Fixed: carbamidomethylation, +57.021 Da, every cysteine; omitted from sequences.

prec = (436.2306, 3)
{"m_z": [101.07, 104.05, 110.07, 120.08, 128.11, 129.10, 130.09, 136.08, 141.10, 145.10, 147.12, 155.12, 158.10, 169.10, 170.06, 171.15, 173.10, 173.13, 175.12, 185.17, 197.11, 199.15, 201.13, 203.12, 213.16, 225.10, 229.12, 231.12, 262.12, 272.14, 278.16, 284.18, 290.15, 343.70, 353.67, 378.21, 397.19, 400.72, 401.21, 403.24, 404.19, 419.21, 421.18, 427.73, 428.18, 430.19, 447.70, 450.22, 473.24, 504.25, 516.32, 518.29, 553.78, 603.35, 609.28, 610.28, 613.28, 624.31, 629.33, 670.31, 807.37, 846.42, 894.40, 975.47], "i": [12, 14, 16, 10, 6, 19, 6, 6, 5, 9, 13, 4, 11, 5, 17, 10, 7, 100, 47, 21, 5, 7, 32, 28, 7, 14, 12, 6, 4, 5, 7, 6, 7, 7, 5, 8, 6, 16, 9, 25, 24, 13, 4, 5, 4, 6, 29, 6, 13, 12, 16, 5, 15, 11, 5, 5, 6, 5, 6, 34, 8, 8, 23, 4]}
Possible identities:
* TVVISHGYMGSR (99%)
Mods: none
Chemical formula: C56H91N17O17S
Calculated monoisotopic mass: 1305.6500 Da
Error: +15.3 ppm
Explained intensity: 53%
Cleavages seen: 8 of 11
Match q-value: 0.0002
Peaks accounted for:
m/z 175.12: y1+
m/z 450.22: y4+
m/z 613.28: y5+
m/z 670.31: y6+
m/z 807.37: y7+
m/z 404.19: y7++
m/z 894.40: y8+
m/z 447.70: y8++
m/z 504.25: y9++
m/z 553.78: y10++
m/z 201.13: b2+
m/z 173.13: a2+
m/z 171.15: int(VV-CO)
m/z 185.17: int(VI-CO)
m/z 197.11: int(SH-CO)
m/z 199.15: int(VV)
m/z 213.16: int(VI)
m/z 225.10: int(SH)
m/z 104.05: imm M
m/z 110.07: imm H
m/z 136.08: imm Y

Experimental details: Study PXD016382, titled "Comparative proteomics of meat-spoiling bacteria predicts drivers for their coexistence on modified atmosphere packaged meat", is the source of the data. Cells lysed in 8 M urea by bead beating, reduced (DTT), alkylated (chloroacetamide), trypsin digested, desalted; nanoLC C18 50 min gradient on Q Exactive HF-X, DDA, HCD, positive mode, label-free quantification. The sample: material: bacterial cells; medium: meat simulation medium; time: exponential growth phase. Digest: trypsin. MS2 spectra: HCD, acquired on Q Exactive HF-X.